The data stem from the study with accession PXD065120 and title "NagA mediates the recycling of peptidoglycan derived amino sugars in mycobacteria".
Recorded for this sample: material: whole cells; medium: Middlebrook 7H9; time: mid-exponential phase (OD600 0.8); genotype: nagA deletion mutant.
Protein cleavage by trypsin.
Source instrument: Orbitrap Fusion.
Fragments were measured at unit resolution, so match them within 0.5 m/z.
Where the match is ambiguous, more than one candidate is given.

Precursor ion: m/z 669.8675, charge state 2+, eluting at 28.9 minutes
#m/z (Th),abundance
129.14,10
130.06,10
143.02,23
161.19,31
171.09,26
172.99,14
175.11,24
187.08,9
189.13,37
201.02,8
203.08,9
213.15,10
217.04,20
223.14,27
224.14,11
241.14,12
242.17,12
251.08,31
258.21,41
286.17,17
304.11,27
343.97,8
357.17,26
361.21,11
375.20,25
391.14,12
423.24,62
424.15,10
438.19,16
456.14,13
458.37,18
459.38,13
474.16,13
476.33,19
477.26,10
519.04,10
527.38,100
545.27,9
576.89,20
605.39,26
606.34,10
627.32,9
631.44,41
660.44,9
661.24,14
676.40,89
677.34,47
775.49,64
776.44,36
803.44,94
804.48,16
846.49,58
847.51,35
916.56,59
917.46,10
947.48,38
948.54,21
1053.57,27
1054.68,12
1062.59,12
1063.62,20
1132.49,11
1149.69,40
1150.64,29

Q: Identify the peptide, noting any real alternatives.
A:
1. WVHIGDKNTIR (firm, 99%)

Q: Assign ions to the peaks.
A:
- y9++, 527.38
- y7, 803.44
- b3, 423.24
- y8, 916.56
- a2, 258.21
- y5, 631.44
- y9, 1053.57
- y1, 175.11
- y10++, 576.89
- b2, 286.17
- y7 isotope, 804.48
- y9 isotope, 1054.68
- y8 isotope, 917.46
- b3 isotope, 424.15

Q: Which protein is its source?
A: Hexapeptide transferase family protein (MSMEI_1024, I7FB24), residues 90 to 100.

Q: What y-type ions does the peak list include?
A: y1, y5, y7, y8, y9 and y10.

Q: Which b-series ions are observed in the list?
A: b2 and b3.